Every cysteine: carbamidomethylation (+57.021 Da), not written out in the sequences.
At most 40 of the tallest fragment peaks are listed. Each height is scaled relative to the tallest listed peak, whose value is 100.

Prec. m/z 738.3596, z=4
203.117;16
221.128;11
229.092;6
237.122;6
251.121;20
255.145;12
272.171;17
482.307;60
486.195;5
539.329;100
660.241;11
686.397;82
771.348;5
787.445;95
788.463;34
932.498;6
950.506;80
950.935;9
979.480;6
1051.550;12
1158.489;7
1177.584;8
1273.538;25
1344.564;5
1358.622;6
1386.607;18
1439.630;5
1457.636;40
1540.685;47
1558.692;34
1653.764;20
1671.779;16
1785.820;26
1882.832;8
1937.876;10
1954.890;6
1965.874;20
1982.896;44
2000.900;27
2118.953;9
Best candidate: FMDEHKPSWDLATINNTYTFGPLPR (prob. 0.99)
Mass error: -0.9 ppm
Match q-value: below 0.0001
Protein: NAD-dependent epimerase/dehydratase domain-containing protein (SMACR_07303, A0A8S8ZPY3)
Protein's organism: Sordaria macrospora
Labelled peaks: 539.33 [y(5)], 787.45 [y(7)], 686.40 [y(6)], 950.51 [y(8)], 482.31 [y(4)], 1540.69 [b(13)-H2O], 1982.90 [b(17)-H2O], 1457.64 [b(12)], 1558.69 [b(13)], 2000.90 [b(17)], 1785.82 [b(15)], 1273.54 [b(10)], 1653.76 [b(14)-H2O], 251.12 [a(2)], 1386.61 [b(11)], 272.17 [y(2)], 1671.78 [b(14)], 255.15 [y(2)-NH3], 1051.55 [y(9)], 660.24 [b(5)], 1882.83 [b(16)-NH3], 1158.49 [b(9)], 229.09 [internal-NN], 932.50 [y(8)-H2O], 1358.62 [a(11)], 1439.63 [b(12)-H2O], 486.20 [internal-PSWD]

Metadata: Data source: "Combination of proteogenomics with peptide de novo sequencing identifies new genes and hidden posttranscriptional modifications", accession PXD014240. Origin (species): Sordaria macrospora. Experimental condition: strain: R19027 (wild type); genotype: wild type; genome: PRJNA391581; material: mycelium; time: 7 days; medium: BMM liquid medium; method: trypsin digestion, pH 8. Proteins were proteolysed with trypsin.